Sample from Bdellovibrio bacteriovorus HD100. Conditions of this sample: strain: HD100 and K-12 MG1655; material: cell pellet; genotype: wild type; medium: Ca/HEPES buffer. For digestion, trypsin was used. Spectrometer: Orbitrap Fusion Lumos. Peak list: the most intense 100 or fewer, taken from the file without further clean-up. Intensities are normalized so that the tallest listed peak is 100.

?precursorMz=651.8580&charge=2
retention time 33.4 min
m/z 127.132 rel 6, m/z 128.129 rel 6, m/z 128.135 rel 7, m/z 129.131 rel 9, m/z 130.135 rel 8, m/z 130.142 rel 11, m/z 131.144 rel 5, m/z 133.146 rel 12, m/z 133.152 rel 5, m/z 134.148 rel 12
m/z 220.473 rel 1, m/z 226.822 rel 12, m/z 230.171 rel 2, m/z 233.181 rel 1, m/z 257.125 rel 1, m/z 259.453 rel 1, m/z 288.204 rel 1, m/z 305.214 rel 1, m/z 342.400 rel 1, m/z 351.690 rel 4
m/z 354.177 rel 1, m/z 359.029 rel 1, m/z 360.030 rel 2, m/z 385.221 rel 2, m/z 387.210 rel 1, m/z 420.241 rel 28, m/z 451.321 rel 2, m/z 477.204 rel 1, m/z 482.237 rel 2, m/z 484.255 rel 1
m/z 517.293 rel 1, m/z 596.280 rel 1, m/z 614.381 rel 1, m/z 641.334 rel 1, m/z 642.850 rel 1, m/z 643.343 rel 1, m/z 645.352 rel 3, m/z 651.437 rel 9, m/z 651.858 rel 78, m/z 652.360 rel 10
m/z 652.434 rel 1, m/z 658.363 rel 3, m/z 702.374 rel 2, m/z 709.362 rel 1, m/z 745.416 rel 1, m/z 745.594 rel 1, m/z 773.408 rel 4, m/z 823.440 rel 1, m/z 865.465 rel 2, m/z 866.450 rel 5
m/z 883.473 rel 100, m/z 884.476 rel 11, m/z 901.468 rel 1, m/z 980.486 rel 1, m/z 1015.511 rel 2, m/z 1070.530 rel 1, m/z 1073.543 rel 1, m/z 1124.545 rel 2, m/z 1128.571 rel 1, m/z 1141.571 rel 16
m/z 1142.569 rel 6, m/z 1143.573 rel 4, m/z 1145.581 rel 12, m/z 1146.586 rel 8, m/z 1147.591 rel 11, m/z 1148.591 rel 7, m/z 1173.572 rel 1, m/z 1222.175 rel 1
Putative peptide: [TMTpro]-DPQGAQNLR, secure
PTMs: a TMTpro tag on the N-terminus | Calculated monoisotopic mass: 1301.7013 Da | Mass error: +0.1 ppm | Matched intensity: 74% | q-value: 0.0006 | Measured neutral mass: 1301.701 Da
Fragment assignments: 288.204 [y(2)]; 658.363 [y(6)]; 883.473 [y(8)]; 420.241 [b(1)]; 517.293 [b(2)]; 645.352 [b(3)]; 702.374 [b(4)]; 773.408 [b(5)]; 901.468 [b(6)]; 1015.511 [b(7)]; 385.221 [y(3)-NH3]; 641.334 [y(6)-NH3]; 866.450 [y(8)-NH3]; 745.416 [a(5)]; 642.850 [precursor-H2O^2+]; 643.343 [precursor-NH3^2+]; 651.858 [precursor^2+]; 257.125 [internal QGA]; 354.177 [internal PQGA]; 482.237 [internal PQGAQ]; 596.280 [internal PQGAQN]; 305.214 [whole tag]; 127.132 [tag reporter]; 128.129 [tag reporter]; 128.135 [tag reporter]; 129.131 [tag reporter]; 130.135 [tag reporter]; 130.142 [tag reporter]; 131.144 [tag reporter]; 133.146 [tag reporter]; 133.152 [tag reporter]; 134.148 [tag reporter]; 652.360 [precursor^2+ iso1]; 884.476 [y(8) iso1]